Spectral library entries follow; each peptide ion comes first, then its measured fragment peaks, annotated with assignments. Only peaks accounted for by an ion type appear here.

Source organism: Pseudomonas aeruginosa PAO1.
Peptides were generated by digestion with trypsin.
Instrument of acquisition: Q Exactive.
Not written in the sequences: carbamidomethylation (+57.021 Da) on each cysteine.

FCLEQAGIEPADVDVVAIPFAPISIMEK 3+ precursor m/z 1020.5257
215.103 [2](DV internal) 217.134 [2](PF-CO internal) 245.128 [6](PF internal) 284.124 [8](PAD internal) 298.173 [3](PIS internal) 308.105 [7](b_2)
314.171 [2](VDV internal) 316.165 [6](PFA internal) 330.129 [2](DVD internal) 383.194 [2](PADV internal) 385.207 [2](DVVA internal) 403.161 [2](CLE internal)
407.194 [3](y_3) 413.164 [2](EPAD internal) 421.191 [3](b_3) 498.218 [29](PADVD internal) 526.298 [2](PFAPI internal) 550.231 [5](b_4)
566.806 [7](y_10^2) 597.286 [8](PADVDV internal) 607.312 [8](y_5) 613.333 [2](PFAPIS internal) 671.345 [2](PISIME internal) 678.288 [6](b_5)
708.407 [3](y_13^2) 749.328 [7](b_6) 806.362 [3](b_7) 817.446 [23](y_7) 888.479 [9](y_8) 902.413 [3](b_8-NH3)
919.431 [24](b_8) 1031.458 [5](b_9-NH3) 1035.546 [5](y_9) 1048.476 [24](b_9) 1132.606 [100](y_10) 1216.572 [2](b_11)
1245.686 [12](y_11) 1316.720 [6](y_12) 1317.731 [8](y_12 M+1) 1331.604 [3](b_12) 1415.808 [6](y_13) 1545.696 [11](b_14)
Confidence: 99%

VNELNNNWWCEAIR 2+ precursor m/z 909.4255
157.133 [8](AI-CO internal) 158.091 [5](y_1-NH3) 159.091 [23](W immonium) 175.118 [61](y_1) 185.127 [6](AI internal) 197.091 [5](b_2-NH3)
214.118 [52](b_2) 244.092 [23](NE internal) 288.201 [20](y_2) 326.134 [18](b_3-NH3) 343.161 [79](b_3) 357.177 [18](NEL internal)
359.240 [24](y_3) 488.284 [22](y_4) 648.313 [58](y_5) 834.388 [80](y_6) 1020.472 [50](y_7) 1134.512 [60](y_8)
1231.542 [8](y_9-NH3) 1248.563 [56](y_9) 1345.585 [27](y_10-NH3) 1362.599 [100](y_10) 1475.683 [43](y_11)
Confidence: 99%

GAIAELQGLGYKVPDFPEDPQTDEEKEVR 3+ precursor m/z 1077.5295
226.118 [5](PQ internal) 242.149 [18](b_3) 274.187 [14](y_2) 313.186 [10](b_4) 314.170 [5](IAE internal) 342.129 [12](PED internal)
353.181 [4](ELQ-H2O internal) 360.154 [6](PDF internal) 371.192 [4](ELQ internal) 403.228 [5](y_3) 414.235 [8](a_5) 442.230 [28](b_5)
448.254 [5](GYKV internal) 489.199 [4](DFPE internal) 527.316 [7](a_6) 531.324 [6](y_4) 555.312 [14](b_6) 606.792 [2](y_10-H2O^2)
615.800 [63](y_10^2) 660.357 [5](y_5) 673.314 [9](y_11^2) 683.375 [7](b_7) 701.276 [12](PDFPED internal) 740.390 [9](b_8)
786.360 [29](y_13^2) 789.412 [14](y_6) 853.469 [8](b_9) 859.898 [20](y_14^2) 904.442 [8](y_7) 965.937 [23](y_16^2)
1005.478 [16](y_8) 1073.570 [8](b_11) 1079.521 [2](y_18^2) 1080.014 [4](y_18^2 M+1) 1133.537 [6](y_9) 1161.043 [4](y_19^2)
1189.569 [13](y_20^2) 1201.644 [5](b_12) 1230.594 [100](y_10) 1274.617 [15](y_22^2) 1275.109 [27](y_22^2 M+1) 1300.724 [39](b_13)
1329.644 [2](y_23-H2O^2) 1330.146 [10](y_23-NH3^2) 1338.639 [6](y_23^2) 1345.613 [11](y_11) 1395.182 [6](y_24^2) 1395.677 [15](y_24^2 M+1)
1459.708 [4](y_25^2) 1460.202 [8](y_25^2 M+1) 1474.643 [8](y_12) 1495.216 [5](y_26^2) 1495.796 [11](b_15-NH3) 1512.793 [14](b_15)
1571.708 [27](y_13) 1659.880 [13](b_16) 1660.882 [15](b_16 M+1) 1718.789 [10](y_14) 1930.874 [34](y_16) 2001.020 [18](b_19)
Confidence: 99%

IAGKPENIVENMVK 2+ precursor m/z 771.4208
129.102 [65](y_1-H2O) 130.086 [3](y_1-NH3) 147.113 [9](y_1) 157.134 [3](a_2) 185.128 [8](b_2) 186.123 [69](GK internal)
242.149 [2](b_3) 246.181 [3](y_2) 257.161 [23](AGK internal) 370.244 [7](b_4) 454.229 [4](PENI internal) 491.266 [4](y_4)
586.801 [9](y_10^2) 620.302 [7](y_5) 650.842 [2](y_11^2) 679.356 [4](y_12^2) 714.880 [4](y_13^2) 719.374 [8](y_6)
946.500 [3](y_8) 1155.570 [2](y_10-NH3) 1172.598 [100](y_10) 1296.655 [2](b_12)
Confidence: 99%

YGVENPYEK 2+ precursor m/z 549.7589
84.045 [2](E-H2O immonium) 84.081 [5](K-NH3 immonium) 87.056 [1](N immonium) 102.055 [1](E immonium) 129.102 [9](y_1-H2O) 130.086 [2](y_1-NH3)
136.076 [100](Y immonium) 147.113 [4](y_1) 193.097 [10](a_2) 221.091 [23](b_2) 258.145 [5](y_2-H2O) 276.156 [2](y_2)
320.159 [2](b_3) 390.165 [4](PYE internal) 536.272 [28](y_4) 650.314 [12](y_5) 761.344 [2](y_6-H2O) 779.356 [18](y_6)
878.435 [9](y_7) 935.445 [26](y_8)
Confidence: 99%